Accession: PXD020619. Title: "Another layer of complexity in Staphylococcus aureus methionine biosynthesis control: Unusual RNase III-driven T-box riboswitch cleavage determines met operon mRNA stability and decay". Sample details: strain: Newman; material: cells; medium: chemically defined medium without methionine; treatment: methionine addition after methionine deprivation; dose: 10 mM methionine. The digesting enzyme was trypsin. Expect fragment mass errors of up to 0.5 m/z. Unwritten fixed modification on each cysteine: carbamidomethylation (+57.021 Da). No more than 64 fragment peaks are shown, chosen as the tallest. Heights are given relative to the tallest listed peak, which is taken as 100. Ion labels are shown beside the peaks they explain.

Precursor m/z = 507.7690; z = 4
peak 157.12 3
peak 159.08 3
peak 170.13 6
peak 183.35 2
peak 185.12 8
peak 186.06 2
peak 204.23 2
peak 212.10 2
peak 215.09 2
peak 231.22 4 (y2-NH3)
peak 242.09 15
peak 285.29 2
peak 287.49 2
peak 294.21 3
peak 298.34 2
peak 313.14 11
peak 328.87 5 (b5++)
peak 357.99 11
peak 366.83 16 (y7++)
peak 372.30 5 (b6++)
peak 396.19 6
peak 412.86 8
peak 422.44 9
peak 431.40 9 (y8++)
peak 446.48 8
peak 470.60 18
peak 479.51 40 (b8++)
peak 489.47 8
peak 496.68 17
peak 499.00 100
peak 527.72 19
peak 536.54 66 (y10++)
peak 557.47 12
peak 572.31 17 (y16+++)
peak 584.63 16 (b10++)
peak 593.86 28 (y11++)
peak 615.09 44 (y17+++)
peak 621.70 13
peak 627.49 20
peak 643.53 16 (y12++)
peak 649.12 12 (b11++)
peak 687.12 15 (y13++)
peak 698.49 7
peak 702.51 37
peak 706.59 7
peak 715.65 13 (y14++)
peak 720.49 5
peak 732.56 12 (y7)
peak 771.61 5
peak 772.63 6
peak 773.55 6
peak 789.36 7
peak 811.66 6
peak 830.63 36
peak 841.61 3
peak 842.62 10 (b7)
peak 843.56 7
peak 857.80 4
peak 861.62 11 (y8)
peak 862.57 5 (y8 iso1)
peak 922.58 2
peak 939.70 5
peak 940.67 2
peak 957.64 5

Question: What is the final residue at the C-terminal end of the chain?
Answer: Residue: lysine (K).

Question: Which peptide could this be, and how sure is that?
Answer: {"WKHFGSVDPIEGTKPTTK": "99%"}

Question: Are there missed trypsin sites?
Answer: 1; cleavage was missed after K2.

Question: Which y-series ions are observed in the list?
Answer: y7, y8, y10, y11, y12, y13, y14, y16 and y17.

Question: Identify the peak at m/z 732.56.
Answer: m/z 732.56 is due to y7, that is, the last 7 residues (GTKPTTK), charge 1+.

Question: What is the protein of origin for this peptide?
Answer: GTP cyclohydrolase FolE2 (folE2, A6QEL9), residues 13 to 30.